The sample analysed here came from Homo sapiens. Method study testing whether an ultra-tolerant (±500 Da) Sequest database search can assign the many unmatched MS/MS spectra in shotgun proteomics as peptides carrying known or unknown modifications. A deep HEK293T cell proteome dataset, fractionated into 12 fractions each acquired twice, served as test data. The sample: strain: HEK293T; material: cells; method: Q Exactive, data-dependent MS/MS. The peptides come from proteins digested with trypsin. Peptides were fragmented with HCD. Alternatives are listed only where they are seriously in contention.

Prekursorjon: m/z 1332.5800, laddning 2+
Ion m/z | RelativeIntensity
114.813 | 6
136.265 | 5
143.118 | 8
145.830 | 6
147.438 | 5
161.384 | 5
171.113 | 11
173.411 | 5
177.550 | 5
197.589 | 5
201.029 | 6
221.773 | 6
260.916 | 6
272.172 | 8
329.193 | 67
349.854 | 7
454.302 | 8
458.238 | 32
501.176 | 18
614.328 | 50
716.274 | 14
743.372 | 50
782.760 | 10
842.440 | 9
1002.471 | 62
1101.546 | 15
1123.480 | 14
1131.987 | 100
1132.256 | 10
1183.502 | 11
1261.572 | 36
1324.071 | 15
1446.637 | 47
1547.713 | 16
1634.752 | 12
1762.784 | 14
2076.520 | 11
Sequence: GIETPQC(cam)DQSTGQC(cam)VC(cam)VEGVEGPR as its M+1 isotope
Reliability: 0.90
Molecular formula: C105H171N33O42S3; Matched intensity: 81%; Protein match: Laminin subunit beta-1 (LAMB1, P07942); Taxon: Homo sapiens; Measured neutral mass: 2663.145 Da (M+1 peak); Order not fixed by the main ion series: G1-I2, E3-T4, P5-D8, G12-Q13, G19-V20, P23-R24
Explained peaks: y20++ at 1131.987, y3 at 329.193, y9 at 1002.471, y6 at 614.328, y7 at 743.372, y13 at 1446.637, y11 at 1261.572, y4 at 458.238, int. PQC(cam)D at 501.176, y14 at 1547.713, y10 at 1101.546, int. PQC(cam)DQS at 716.274, y16 at 1762.784, y20-NH3++ at 1123.480, y15 at 1634.752, b2 at 171.113, y8 at 842.440, a2 at 143.118, y2 at 272.172